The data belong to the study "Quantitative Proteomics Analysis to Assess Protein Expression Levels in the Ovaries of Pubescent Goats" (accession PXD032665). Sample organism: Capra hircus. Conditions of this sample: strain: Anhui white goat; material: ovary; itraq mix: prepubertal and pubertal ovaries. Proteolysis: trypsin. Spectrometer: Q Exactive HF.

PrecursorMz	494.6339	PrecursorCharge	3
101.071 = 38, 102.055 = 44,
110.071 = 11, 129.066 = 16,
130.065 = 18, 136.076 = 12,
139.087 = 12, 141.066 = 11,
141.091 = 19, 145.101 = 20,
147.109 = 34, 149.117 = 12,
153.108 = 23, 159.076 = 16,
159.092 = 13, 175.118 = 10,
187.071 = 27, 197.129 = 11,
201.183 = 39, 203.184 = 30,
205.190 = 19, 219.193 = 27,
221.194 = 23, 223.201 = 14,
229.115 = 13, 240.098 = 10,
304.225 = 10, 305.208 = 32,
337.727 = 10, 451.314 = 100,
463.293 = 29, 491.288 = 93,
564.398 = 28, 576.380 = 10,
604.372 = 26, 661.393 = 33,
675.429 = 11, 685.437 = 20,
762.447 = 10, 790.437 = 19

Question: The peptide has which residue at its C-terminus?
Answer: K, that is, lysine.

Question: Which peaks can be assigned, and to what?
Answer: y1 at 451.314, y2 at 564.398, b1 at 491.288, b2 at 604.372, b3 at 661.393, b4 at 790.437, y3-NH3 at 675.429, a1 at 463.293, a2 at 576.380, Q immonium at 101.071, E immonium at 102.055, W immonium at 159.092, cleaved tag at 305.208

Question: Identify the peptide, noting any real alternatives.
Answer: [iTRAQ8plex]-WLGEQLK[iTRAQ8plex]
Posterior probability: 0.99